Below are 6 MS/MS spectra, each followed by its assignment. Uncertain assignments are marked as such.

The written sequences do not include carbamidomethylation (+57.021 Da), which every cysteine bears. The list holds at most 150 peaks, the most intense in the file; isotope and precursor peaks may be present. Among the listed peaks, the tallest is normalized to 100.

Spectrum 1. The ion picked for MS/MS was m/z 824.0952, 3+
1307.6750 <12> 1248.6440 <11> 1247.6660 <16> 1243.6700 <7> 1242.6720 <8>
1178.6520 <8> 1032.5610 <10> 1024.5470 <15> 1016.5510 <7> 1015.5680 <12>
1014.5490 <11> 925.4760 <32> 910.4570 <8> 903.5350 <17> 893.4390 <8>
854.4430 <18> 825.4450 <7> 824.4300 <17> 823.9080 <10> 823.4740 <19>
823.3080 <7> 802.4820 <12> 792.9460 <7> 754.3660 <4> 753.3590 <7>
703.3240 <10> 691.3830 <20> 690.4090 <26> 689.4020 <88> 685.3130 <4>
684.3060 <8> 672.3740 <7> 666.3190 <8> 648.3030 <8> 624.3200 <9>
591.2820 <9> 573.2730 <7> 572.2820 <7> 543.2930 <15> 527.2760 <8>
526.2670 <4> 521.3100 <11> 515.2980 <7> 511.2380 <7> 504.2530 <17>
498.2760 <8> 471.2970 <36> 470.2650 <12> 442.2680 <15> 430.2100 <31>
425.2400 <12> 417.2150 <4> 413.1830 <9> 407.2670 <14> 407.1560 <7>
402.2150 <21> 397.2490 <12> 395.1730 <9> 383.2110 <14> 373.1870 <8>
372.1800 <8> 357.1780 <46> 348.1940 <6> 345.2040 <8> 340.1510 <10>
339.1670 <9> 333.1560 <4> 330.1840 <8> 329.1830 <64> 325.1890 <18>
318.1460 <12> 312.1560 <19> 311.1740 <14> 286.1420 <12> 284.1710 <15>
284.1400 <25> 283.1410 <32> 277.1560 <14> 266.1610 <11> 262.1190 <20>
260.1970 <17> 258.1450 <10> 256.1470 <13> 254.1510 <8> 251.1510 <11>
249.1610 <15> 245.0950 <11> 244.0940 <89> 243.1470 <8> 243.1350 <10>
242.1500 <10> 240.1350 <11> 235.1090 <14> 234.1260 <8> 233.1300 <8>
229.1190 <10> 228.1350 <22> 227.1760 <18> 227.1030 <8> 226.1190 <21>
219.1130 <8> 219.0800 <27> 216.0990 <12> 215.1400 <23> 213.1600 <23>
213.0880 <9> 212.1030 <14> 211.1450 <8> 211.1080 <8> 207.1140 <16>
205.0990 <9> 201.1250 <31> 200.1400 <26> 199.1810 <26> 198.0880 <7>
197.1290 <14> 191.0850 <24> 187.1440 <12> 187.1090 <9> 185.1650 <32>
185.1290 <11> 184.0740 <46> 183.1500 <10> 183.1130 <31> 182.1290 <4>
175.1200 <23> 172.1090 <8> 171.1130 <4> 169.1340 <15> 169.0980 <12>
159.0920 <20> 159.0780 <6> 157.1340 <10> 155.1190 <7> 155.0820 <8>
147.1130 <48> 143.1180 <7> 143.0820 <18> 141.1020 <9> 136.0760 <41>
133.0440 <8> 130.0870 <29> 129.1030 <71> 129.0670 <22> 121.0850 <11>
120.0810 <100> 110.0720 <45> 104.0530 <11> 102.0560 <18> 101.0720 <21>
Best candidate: AGDILYAFNKESQETLPANFIK as its M+1 isotope (highly likely, 95%)
Elemental formula: C113H173N27O35; Calculated monoisotopic mass: 2468.2587 Da; Backbone bonds with an ion: 13 of 21; From protein: eIF-2-alpha kinase activator GCN1 (NCU05803, Q7S5P0)
Explained peaks: 101.0720: a2+, 102.0560: imm. E, 120.0810: imm. F, 121.0850: imm. F isotope, 129.0670: b2+, 129.1030: y1-H2O+, 130.0870: y1-NH3+, 136.0760: imm. Y, 147.1130: y1+, 216.0990: a3+, 244.0940: b3+, 245.0950: b3+ isotope, 260.1970: y2+, 283.1410: int(PAN), 286.1420: int(GDI), 329.1830: a4+, 330.1840: a4+ isotope, 333.1560: int(AFN), 339.1670: b4-H2O+, 345.2040: y6++, 348.1940: int(LYA), 357.1780: b4+, 407.2670: y3+, 430.2100: int(PANF), 442.2680: a5+, 470.2650: b5+, 521.3100: y4+, 543.2930: int(PANFI), 672.3740: y6-NH3+, 689.4020: y6+, 690.4090: y6+ isotope, 802.4820: y7+, 903.5350: y8+, 910.4570: y16-NH3++, 1032.5610: y9+, 1247.6660: y11+

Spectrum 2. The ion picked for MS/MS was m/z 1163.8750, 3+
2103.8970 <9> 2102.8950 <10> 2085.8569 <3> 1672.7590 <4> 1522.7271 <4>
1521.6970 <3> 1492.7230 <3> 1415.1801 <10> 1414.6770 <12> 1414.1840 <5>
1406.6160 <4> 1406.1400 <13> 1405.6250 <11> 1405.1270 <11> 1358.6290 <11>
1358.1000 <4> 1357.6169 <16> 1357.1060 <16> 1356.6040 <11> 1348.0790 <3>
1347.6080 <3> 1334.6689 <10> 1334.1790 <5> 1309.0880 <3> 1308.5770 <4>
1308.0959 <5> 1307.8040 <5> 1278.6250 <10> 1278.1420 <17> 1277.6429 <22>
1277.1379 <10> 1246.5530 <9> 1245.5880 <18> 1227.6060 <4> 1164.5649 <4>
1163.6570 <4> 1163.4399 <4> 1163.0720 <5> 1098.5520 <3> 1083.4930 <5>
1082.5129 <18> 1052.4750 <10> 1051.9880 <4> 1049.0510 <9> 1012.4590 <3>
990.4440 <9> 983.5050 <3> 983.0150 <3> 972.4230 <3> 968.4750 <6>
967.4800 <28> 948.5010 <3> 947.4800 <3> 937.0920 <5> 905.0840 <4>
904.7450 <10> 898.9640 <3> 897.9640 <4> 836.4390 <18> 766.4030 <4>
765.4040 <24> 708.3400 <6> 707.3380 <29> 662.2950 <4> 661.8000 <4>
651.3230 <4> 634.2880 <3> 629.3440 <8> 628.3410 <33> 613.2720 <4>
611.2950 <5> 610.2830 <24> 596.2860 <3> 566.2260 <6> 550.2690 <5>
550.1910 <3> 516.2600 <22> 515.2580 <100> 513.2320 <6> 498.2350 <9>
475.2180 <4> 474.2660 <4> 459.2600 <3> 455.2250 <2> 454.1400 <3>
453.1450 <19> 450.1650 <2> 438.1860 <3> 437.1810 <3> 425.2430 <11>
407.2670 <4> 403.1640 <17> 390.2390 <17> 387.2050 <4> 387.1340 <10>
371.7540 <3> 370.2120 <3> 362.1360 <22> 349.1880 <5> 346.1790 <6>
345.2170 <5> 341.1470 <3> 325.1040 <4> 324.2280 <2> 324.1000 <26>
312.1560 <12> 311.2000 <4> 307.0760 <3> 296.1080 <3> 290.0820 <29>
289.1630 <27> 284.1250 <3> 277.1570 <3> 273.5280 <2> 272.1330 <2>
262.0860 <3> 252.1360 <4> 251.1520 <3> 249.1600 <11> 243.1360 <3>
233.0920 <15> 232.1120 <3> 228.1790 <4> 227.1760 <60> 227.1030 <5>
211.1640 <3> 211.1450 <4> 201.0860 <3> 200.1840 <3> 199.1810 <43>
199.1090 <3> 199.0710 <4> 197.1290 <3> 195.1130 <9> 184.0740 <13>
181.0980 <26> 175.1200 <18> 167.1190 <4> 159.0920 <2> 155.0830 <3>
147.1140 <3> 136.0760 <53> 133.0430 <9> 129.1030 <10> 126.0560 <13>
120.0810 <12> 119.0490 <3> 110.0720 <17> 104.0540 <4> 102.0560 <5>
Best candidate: LLYCEPPPGSGVDGPEFNAELYDMAHLPENR as its M+2 isotope (almost certain, 99%)
Elemental formula: C154H227N39O50S2; Calculated monoisotopic mass: 3486.5860 Da; Backbone bonds with an ion: 16 of 30; From protein: Nucleolar GTP-binding protein 2 (NCU04166, Q1K6P4)
Explained peaks: 102.0560: imm. E, 104.0540: imm. M, 110.0720: imm. H, 120.0810: imm. F, 133.0430: imm. C(cam), 136.0760: imm. Y, 155.0830: int(PG), 167.1190: int(PP-CO), 175.1200: y1+, 195.1130: int(PP), 199.1090: int(EP-CO), 199.1810: a2+, 200.1840: a2+ isotope, 201.0860: int(AE), 211.1450: int(LP), 227.1030: int(EP), 227.1760: b2+, 228.1790: b2+ isotope, 243.1360: int(EL), 249.1600: int(LY-CO), 251.1520: int(HL), 252.1360: int(PPG), 262.0860: int(CE-CO), 272.1330: y2-NH3+, 277.1570: int(LY), 284.1250: int(GPE), 289.1630: y2+, 290.0820: int(CE), 296.1080: int(YC-CO), 324.1000: int(YC), 325.1040: int(YC) isotope, 341.1470: int(PEN), 349.1880: int(PPPG), 387.1340: int(CEP), 390.2390: b3+, 453.1450: int(YCE), 498.2350: y4-NH3+, 513.2320: int(PGSGVD), 515.2580: y4+, 516.2600: y4+ isotope, 550.2690: b4+, 566.2260: int(LYCE), 628.3410: y5+, 629.3440: y5+ isotope, 765.4040: y6+, 766.4030: y6+ isotope, 836.4390: y7+, 967.4800: y8+, 968.4750: y8+ isotope, 1051.9880: y18++, 1082.5129: y9+, 1245.5880: y10+, 1308.0959: y24++, 1347.6080: y25-H2O++, 1356.6040: y25++, 1357.1060: y25++ isotope, 1357.6169: y25++ 2nd isotope, 1521.6970: b15-H2O+, 1672.7590: y14+

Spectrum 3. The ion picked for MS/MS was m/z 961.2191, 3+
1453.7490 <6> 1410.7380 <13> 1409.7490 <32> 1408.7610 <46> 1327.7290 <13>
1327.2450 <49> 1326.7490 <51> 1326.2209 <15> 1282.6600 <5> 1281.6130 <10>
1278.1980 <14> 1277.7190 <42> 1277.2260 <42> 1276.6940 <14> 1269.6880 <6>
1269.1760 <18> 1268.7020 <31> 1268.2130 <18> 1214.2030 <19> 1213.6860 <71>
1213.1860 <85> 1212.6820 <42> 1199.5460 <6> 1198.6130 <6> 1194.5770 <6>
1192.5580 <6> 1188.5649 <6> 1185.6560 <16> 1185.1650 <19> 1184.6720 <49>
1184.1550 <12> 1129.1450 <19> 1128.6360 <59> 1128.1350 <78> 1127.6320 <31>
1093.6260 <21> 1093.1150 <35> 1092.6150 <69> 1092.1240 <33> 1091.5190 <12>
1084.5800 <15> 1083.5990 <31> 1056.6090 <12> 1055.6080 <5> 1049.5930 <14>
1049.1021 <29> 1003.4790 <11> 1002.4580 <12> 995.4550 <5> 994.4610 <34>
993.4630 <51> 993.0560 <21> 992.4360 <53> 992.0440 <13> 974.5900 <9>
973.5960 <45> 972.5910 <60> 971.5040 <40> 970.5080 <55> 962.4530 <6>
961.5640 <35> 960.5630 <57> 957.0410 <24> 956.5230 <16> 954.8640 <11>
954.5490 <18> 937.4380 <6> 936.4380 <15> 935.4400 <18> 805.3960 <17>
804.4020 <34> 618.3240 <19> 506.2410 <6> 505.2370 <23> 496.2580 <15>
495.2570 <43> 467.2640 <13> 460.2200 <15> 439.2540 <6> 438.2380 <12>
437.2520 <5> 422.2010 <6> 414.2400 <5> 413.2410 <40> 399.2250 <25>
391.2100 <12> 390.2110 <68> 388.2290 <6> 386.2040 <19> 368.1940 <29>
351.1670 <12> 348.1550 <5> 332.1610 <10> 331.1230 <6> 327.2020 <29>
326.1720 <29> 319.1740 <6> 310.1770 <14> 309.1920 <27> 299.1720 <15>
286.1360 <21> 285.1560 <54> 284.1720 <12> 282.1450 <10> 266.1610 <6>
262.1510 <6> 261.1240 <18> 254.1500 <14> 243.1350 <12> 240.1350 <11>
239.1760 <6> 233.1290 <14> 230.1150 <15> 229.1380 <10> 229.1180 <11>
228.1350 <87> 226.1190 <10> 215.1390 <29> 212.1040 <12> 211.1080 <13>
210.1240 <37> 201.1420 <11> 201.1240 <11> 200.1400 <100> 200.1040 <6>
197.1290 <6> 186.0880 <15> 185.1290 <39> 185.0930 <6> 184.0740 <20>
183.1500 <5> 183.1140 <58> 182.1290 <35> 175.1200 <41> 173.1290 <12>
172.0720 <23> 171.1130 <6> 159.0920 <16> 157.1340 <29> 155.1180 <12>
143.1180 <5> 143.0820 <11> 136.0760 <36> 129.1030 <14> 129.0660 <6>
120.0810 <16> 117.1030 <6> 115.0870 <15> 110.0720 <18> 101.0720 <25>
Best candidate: QVVQGLASLATQQTLRPDGQISLLVSR as its M+3 isotope (highly likely, 90%)
Elemental formula: C124H216N38O40; Calculated monoisotopic mass: 2877.6036 Da; Backbone bonds with an ion: 12 of 26; From protein: MMS19 nucleotide excision repair protein (NCU00964, Q7SGF8)
Explained peaks: 101.0720: a1+, 175.1200: y1+, 200.1400: a2+, 201.1420: a2+ isotope, 210.1240: b2-H2O+, 211.1080: b2-NH3+, 228.1350: b2+, 229.1380: b2+ isotope, 262.1510: y2+, 285.1560: int(VQG), 299.1720: int(QGL), 309.1920: b3-H2O+, 310.1770: b3-NH3+, 327.2020: b3+, 386.2040: int(GQIS), 437.2520: b4-H2O+, 438.2380: b4-NH3+, 495.2570: b5-NH3+, 496.2580: b5-NH3+ isotope, 954.5490: p-NH3+++, 956.5230: y17++, 972.5910: y9+, 973.5960: y9+ isotope, 992.0440: y18++, 1083.5990: y20-NH3++, 1092.1240: y20++, 1127.6320: y21++, 1128.1350: y21++ isotope, 1128.6360: y21++ 2nd isotope, 1129.1450: y21++ 3rd isotope, 1184.1550: y22++, 1184.6720: y11+, 1212.6820: y23++, 1213.1860: y23++ isotope, 1213.6860: y23++ 2nd isotope, 1268.2130: y24-NH3++, 1276.6940: y24++, 1326.2209: y25++, 1408.7610: b14-NH3+

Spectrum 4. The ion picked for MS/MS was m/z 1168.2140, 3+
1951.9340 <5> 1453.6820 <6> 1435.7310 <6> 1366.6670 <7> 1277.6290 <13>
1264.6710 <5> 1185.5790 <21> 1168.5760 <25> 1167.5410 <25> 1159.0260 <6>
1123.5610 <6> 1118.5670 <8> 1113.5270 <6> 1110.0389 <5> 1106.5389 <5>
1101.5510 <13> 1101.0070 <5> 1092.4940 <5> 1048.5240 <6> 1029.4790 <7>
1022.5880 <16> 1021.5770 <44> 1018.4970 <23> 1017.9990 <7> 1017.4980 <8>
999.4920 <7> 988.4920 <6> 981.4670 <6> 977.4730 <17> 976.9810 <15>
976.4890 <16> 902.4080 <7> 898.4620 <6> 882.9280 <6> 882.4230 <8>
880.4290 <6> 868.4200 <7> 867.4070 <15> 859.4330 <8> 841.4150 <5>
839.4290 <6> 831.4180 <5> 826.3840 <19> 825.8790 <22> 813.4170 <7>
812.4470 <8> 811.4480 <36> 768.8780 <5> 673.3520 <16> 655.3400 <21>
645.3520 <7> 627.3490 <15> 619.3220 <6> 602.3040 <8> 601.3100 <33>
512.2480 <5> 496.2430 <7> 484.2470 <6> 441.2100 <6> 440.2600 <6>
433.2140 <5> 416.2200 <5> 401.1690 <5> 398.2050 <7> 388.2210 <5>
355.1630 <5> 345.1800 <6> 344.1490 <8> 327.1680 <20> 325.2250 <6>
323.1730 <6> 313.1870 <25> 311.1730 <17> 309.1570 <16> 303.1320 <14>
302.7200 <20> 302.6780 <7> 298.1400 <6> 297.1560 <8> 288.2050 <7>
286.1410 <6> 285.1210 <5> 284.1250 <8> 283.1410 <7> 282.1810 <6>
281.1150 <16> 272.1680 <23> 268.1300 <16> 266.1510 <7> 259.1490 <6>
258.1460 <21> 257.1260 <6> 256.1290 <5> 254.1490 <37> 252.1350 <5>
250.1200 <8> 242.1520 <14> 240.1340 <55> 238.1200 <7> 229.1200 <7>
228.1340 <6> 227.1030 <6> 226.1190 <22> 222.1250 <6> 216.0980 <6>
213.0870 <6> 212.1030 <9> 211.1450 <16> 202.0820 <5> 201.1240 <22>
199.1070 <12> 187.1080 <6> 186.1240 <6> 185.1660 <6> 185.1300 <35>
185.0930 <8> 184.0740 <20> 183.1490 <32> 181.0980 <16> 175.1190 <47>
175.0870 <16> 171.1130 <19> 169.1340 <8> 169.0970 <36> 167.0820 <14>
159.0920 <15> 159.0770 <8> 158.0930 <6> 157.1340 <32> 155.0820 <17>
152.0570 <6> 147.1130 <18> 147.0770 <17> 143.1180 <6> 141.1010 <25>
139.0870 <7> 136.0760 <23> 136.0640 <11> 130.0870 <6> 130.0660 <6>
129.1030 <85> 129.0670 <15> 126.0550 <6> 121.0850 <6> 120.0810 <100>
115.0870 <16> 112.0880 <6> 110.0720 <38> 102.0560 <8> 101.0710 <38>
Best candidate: EKSSAGIWGTPAPST(+79.97)PTSGSRPTTGGNHGLDDLLG as its M+1 isotope (about even, 55%) or EKSSAGIWGTPAPS(+79.97)TPTSGSRPTTGGNHGLDDLLG as its M+1 isotope (less likely, 25%)
Localization is not certain.
Explained peaks for the first candidate: 102.0560: a1+, 110.0720: imm. H, 112.0880: imm. R-NH3, 159.0920: imm. W, 171.1130: y2-H2O+, 240.1340: b2-H2O+, 258.1460: b2+, 259.1490: b2+ isotope, 327.1680: b3-H2O+, 345.1800: b3+, 645.3520: y6+, 655.3400: b7-H2O+, 673.3520: b7+, 839.4290: y8+, 841.4150: b8-H2O+, 859.4330: b8+, 976.4890: y20++, 999.4920: b10-H2O+, 1017.4980: b10+, 1018.4970: b10+ isotope, 1110.0389: y23-H3PO4++, 1118.5670: b23-H3PO4++, 1159.0260: y23++, 1185.5790: b12+, 1366.6670: y14+, 1951.9340: y20+

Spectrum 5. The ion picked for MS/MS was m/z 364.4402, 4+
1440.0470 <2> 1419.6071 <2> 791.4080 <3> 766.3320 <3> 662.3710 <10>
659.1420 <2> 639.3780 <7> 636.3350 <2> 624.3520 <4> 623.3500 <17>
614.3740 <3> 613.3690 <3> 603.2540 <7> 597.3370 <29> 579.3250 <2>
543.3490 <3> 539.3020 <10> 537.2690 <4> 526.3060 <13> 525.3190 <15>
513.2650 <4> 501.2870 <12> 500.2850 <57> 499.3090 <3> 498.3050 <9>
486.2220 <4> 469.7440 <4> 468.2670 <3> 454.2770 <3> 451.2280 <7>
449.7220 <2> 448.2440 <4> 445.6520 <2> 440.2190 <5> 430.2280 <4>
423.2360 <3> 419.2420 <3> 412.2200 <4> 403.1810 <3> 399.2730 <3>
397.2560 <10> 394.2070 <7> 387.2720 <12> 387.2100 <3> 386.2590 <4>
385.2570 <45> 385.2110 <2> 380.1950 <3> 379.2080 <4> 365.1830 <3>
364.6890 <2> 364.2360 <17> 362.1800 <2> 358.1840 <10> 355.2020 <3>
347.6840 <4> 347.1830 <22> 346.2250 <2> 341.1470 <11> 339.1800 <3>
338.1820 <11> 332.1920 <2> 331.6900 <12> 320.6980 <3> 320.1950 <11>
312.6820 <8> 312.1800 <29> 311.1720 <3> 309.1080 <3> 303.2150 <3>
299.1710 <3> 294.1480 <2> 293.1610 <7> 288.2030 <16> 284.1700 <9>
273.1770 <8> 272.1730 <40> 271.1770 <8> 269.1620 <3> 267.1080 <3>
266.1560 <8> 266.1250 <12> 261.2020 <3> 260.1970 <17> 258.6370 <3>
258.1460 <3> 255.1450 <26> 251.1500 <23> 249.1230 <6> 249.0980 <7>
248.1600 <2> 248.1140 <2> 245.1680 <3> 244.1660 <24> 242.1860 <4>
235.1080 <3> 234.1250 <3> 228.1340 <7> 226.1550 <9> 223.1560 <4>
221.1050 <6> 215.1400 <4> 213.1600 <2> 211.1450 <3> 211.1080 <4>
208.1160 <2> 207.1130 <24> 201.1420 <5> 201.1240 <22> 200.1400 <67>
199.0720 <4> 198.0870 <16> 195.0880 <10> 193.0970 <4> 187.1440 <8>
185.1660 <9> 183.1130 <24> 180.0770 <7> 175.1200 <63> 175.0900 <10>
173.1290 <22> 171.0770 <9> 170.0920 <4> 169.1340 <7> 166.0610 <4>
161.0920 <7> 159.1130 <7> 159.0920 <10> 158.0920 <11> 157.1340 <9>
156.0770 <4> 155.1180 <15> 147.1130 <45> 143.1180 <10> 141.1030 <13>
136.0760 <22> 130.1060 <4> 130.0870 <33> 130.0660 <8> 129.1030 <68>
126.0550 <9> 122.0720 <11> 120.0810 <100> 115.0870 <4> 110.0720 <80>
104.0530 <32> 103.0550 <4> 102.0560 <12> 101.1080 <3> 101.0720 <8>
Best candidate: QSLTSFQ(+0.98)HAGHLK (highly likely, 95%)
Elemental formula: C64H99N19O20; Calculated monoisotopic mass: 1453.7314 Da; Backbone bonds with an ion: 9 of 12; From protein: NADP-specific glutamate dehydrogenase (gdh, P00369)
Explained peaks: 101.0720: a1+, 101.1080: imm. K, 110.0720: imm. H, 120.0810: imm. F, 129.1030: y1-H2O+, 130.0870: y1-NH3+, 130.1060: y1-H2O+ isotope, 147.1130: y1+, 198.0870: b2-H2O+, 199.0720: b2-NH3+, 242.1860: y2-H2O+, 260.1970: y2+, 261.2020: y2+ isotope, 266.1250: int(HAG), 311.1720: b3-H2O+, 331.6900: y6++, 332.1920: y6++ isotope, 379.2080: int(AGHL), 397.2560: y3+, 403.1810: int(HAGH), 412.2200: b4-H2O+, 430.2280: b4+, 454.2770: y4+, 469.7440: y8++, 513.2650: y9++, 525.3190: y5+, 662.3710: y6+, 791.4080: y7+

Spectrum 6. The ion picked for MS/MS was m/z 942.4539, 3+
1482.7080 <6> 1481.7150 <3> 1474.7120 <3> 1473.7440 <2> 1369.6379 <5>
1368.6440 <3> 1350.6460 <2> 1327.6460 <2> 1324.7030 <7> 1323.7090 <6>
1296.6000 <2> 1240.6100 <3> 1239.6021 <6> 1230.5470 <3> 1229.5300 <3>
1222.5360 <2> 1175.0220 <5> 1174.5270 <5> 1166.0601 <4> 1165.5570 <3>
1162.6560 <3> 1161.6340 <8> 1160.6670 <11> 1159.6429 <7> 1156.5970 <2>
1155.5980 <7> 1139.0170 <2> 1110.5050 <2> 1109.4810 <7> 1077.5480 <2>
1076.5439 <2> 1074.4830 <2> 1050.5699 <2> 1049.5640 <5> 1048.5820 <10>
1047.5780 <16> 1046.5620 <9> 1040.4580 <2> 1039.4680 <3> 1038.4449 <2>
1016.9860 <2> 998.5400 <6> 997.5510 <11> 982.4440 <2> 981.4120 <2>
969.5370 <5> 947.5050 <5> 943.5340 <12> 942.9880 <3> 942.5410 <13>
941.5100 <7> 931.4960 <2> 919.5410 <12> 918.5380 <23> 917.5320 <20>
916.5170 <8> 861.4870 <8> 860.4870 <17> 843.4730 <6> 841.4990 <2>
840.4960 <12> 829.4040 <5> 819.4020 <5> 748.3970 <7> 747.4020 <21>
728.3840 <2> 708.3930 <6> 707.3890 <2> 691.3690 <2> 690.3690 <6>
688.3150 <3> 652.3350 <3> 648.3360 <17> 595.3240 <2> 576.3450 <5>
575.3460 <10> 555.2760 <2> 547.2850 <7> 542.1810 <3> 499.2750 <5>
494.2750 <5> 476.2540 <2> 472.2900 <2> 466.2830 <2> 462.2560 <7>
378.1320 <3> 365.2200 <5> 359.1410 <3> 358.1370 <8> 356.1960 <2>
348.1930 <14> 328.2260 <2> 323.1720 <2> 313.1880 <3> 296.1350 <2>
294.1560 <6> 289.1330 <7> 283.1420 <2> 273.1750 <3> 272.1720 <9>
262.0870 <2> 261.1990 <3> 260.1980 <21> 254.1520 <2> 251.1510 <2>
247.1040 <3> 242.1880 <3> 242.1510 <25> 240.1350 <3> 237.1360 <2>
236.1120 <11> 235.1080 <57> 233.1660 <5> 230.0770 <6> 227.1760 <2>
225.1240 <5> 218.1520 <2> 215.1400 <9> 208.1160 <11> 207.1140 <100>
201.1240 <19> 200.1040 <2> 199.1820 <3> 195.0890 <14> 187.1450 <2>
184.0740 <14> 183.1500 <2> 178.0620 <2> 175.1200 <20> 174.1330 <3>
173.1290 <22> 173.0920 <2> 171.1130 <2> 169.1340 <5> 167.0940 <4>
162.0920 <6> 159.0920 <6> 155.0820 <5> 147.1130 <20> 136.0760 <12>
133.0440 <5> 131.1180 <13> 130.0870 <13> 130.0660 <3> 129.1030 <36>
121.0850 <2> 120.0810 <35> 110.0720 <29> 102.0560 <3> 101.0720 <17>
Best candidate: SFLQAEDDFCKLEYEKEDLSDLK as its M+3 isotope (highly likely, 90%)
Elemental formula: C124H188N28O45S; Calculated monoisotopic mass: 2821.3004 Da; Backbone bonds with an ion: 15 of 22; From protein: Dipeptidyl peptidase 3 (NCU02701, Q7SH28)
Explained peaks: 101.0720: imm. Q, 102.0560: imm. E, 120.0810: imm. F, 121.0850: imm. F isotope, 129.1030: y1-H2O+, 130.0870: y1-NH3+, 133.0440: imm. C(cam), 136.0760: imm. Y, 147.1130: y1+, 207.1140: a2+, 208.1160: a2+ isotope, 235.1080: b2+, 236.1120: b2+ isotope, 242.1880: y2-H2O+, 260.1980: y2+, 261.1990: y2+ isotope, 313.1880: int(LQA), 348.1930: b3+, 378.1320: int(DDF), 462.2560: y4+, 476.2540: b4+, 547.2850: b5+, 575.3460: y5+, 576.3450: y5+ isotope, 690.3690: y6+, 691.3690: y6+ isotope, 819.4020: y7+, 947.5050: y8+, 1076.5439: y9+, 1077.5480: y9+ isotope, 1229.5300: y20-NH3++, 1239.6021: y10+, 1240.6100: y10+ isotope, 1350.6460: y11-H2O+, 1368.6440: y11+, 1369.6379: y11+ isotope, 1481.7150: y12+, 1482.7080: y12+ isotope

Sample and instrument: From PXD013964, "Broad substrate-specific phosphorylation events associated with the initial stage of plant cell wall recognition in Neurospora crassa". The specimen is from Neurospora crassa. Digestion protease: trypsin. Which instrument? Q Exactive.